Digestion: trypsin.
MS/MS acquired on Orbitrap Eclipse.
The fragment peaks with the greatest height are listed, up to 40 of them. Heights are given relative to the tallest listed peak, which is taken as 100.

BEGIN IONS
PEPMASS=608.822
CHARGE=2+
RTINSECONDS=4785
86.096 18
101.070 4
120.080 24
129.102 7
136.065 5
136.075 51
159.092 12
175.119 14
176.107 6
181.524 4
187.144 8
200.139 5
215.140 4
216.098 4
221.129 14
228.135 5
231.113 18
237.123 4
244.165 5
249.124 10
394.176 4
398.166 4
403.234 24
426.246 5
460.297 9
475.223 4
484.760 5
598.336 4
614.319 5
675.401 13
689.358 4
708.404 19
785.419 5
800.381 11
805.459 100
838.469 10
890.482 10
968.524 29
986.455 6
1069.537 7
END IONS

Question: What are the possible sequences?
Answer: FTYPTFTALR (prob. 0.99)

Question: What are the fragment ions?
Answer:
* 805.46 = y(7)
* 136.08 = immonium Y
* 968.52 = y(8)
* 120.08 = immonium F
* 403.23 = y(7)++
* 708.40 = y(6)
* 231.11 = b(2)-H2O
* 86.10 = immonium L/I
* 221.13 = a(2)
* 175.12 = y(1)
* 249.12 = b(2)
* 484.76 = y(8)++
* 394.18 = b(3)-H2O

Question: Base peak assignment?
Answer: m/z 805.459 represents y(7), namely the last 7 residues (PTFTALR), charge 1+.